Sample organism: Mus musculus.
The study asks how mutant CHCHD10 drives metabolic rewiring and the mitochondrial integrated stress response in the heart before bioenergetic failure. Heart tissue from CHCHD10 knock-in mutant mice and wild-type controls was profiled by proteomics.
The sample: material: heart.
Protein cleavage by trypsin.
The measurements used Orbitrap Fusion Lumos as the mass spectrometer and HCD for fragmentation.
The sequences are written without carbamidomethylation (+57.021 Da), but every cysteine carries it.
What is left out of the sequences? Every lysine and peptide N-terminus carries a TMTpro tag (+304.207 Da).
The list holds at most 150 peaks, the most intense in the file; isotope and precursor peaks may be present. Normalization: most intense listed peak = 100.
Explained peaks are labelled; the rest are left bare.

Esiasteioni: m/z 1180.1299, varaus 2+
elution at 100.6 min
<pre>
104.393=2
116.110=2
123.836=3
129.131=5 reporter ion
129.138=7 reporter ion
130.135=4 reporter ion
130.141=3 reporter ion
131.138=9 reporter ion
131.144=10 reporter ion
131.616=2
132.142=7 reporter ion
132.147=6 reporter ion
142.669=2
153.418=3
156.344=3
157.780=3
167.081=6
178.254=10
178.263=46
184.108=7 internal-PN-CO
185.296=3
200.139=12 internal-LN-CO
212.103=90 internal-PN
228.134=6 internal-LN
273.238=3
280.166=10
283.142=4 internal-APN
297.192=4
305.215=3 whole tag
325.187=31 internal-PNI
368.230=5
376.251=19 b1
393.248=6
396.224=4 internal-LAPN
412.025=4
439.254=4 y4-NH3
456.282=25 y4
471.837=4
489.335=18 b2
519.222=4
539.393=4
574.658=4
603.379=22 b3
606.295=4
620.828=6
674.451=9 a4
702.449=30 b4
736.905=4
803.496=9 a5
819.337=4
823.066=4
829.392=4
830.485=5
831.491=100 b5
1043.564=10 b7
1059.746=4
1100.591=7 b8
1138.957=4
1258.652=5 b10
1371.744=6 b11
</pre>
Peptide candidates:
1. ALNVEPDGTGLTCSLAPNIL 99%
Explained intensity: 73%